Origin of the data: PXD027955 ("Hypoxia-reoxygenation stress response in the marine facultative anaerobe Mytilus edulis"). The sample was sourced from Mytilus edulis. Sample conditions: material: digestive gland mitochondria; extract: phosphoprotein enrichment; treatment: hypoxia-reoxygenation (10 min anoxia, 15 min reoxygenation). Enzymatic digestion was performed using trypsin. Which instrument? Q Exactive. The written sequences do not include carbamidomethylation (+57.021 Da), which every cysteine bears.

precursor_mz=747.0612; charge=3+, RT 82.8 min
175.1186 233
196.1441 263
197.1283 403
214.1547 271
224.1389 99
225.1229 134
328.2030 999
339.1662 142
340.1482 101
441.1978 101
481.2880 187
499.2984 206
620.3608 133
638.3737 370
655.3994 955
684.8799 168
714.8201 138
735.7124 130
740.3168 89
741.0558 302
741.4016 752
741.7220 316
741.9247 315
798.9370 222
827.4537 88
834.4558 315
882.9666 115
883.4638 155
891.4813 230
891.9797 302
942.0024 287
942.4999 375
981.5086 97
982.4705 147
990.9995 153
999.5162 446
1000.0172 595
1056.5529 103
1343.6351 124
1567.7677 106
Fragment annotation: 175.1186 y1 | 214.1547 a2 | 224.1389 b2-H2O | 225.1229 b2-NH3 | 328.2030 y5(2+) | 339.1662 b3-H2O | 340.1482 b3-NH3 | 441.1978 b4-NH3 | 481.2880 internal PINR | 620.3608 y10(2+) | 638.3737 y5-NH3 | 655.3994 y5 | 684.8799 y11(2+) | 740.3168 b7-H2O | 741.0558 prec-H2O(3+) | 798.9370 y13(2+) | 834.4558 y14(2+) | 882.9666 y15-NH3(2+) | 883.4638 y15-NH3(2+) iso1 | 891.4813 y15(2+) | 891.9797 y15(2+) iso1 | 942.0024 y16(2+) | 942.4999 y16(2+) iso1 | 981.5086 y8-NH3 | 990.9995 y17-NH3(2+) | 999.5162 y17(2+) | 1000.0172 y17(2+) iso1
Candidate sequences:
#1 QLDTNADLEKIEVDPINRR (prob. 0.99)
Elemental formula: C94H159N29O34
Monoisotopic mass: 2238.1604 Da
Backbone bonds with an ion: 9 of 18
Observed mass: 2238.162 Da
Order taken from the database: Q1-L2, D7-L8, K10-D14, P15-R18